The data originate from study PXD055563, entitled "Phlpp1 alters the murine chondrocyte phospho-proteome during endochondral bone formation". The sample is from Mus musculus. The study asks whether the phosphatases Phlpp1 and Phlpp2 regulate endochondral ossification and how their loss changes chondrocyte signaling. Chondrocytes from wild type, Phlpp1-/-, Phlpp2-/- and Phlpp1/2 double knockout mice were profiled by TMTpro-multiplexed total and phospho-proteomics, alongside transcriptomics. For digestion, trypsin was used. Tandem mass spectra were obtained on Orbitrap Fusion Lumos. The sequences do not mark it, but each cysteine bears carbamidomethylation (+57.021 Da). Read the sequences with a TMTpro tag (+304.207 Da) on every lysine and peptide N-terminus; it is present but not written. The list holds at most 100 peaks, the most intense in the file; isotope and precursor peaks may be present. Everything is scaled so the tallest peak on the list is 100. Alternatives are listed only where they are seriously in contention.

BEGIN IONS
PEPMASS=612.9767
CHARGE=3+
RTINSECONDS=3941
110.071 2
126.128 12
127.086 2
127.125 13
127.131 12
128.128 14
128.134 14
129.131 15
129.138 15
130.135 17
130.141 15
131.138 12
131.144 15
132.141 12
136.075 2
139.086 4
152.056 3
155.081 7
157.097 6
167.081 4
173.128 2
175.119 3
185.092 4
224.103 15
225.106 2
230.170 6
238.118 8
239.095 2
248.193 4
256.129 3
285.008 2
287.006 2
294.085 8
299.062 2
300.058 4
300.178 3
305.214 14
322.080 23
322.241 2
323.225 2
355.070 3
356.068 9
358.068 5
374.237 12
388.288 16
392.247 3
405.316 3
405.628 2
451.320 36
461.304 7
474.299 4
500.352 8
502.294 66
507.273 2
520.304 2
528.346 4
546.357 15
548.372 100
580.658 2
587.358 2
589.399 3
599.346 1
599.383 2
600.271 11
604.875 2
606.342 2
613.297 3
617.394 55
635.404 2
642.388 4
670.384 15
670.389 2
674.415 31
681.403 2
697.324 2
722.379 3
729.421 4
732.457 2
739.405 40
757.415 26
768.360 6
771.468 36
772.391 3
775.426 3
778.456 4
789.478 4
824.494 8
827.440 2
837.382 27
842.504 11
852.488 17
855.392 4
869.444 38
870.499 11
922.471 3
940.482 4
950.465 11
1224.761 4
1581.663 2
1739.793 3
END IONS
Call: S(+79.97)QPASIPGS(+79.97)PK
Match confidence: confident, 99%
Other candidates: n/a
PTMs: phosphorylation on S1 and phosphorylation on S9; Molecular formula: C62[13C]14H129N15[15N]4O28P2; Calculated monoisotopic mass: 1835.9081 Da; Precursor error: +0.1 ppm; Cleavages seen: 8 of 10; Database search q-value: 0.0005; Source protein: Pleckstrin homology-like domain family B member 1 (Phldb1, Q6PDH0); Position in protein: 374-384; Protein's organism: Mus musculus; Order not shown by the fragments: S1-Q2, G8-S9
Assigned peaks: 126.128 [reporter ion], 127.086 [PG-CO internal], 127.125 [reporter ion], 127.131 [reporter ion], 128.128 [reporter ion], 128.134 [reporter ion], 129.131 [reporter ion], 129.138 [reporter ion], 130.135 [reporter ion], 130.141 [reporter ion], 131.138 [reporter ion], 131.144 [reporter ion], 132.141 [reporter ion], 155.081 [PG internal], 238.118 [PAS-H2O internal], 256.129 [PAS internal], 305.214 [cleaved tag], 322.080 [PGS(+79.97) internal], 451.320 [y1], 502.294 [b2-H3PO4], 548.372 [y2], 599.346 [b3-H3PO4], 600.271 [b2], 617.394 [y3-H3PO4], 670.384 [b4-H3PO4], 674.415 [y4-H3PO4], 697.324 [b3], 757.415 [b5-H3PO4], 768.360 [b4], 771.468 [y5-H3PO4], 772.391 [y4], 837.382 [b5-H2O], 855.392 [b5], 869.444 [y5], 870.499 [b6-H3PO4], 950.465 [b6-H2O]